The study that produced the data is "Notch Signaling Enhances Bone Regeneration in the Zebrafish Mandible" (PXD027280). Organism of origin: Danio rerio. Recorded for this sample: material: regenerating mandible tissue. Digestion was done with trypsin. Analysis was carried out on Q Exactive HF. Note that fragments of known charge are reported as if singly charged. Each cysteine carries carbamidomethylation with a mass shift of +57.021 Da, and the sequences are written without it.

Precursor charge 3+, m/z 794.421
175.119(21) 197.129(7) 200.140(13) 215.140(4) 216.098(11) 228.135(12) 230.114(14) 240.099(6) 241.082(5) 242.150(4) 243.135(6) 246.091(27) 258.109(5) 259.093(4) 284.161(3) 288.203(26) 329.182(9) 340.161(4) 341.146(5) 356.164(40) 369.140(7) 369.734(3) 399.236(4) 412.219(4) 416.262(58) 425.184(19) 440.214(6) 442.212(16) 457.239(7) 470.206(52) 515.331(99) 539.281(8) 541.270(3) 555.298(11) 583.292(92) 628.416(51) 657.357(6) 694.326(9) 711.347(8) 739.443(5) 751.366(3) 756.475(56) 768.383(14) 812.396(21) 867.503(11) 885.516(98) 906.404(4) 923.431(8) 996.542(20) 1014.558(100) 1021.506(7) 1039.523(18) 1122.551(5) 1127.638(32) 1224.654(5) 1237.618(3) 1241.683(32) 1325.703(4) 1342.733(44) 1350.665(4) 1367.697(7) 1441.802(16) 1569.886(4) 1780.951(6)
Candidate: (pyro)-QLMNLQTQVTNLEEQIVQLR 0.99
Modifications: cyclisation to pyroglutamate on the N-terminus; Chemical formula: C102H173N29O34S; Cleavages seen: 17 of 19; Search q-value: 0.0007; Species: Danio rerio
Fragment ions:
y1	175.119
a2	197.129
internal-NL-CO	200.140
internal-LE-CO	215.140
internal-TN	216.098
internal-NL	228.135
internal-QT	230.114
internal-EQ-H2O	240.099
internal-EE-H2O	241.082
internal-LQ	242.150
internal-LE	243.135
internal-MN	246.091
internal-EQ	258.109
internal-EE	259.093
y2	288.203
internal-TQV	329.182
b3	356.164
y3-NH3	399.236
y3	416.262
a4	442.212
internal-NLQT	457.239
b4	470.206
y4	515.331
a5	555.298
b5	583.292
y5	628.416
b6-NH3	694.326
b6	711.347
y6-NH3	739.443
y6	756.475
b7	812.396
y7-H2O	867.503
y7	885.516
b8-NH3	923.431
y8-H2O	996.542
y8	1014.558
b9-H2O	1021.506
b9	1039.523
b10-H2O	1122.551
y9	1127.638
y10-NH3	1224.654
y10	1241.683
y11-NH3	1325.703
y11	1342.733
b12-NH3	1350.665
b12	1367.697
y12	1441.802
y15-H2O	1780.951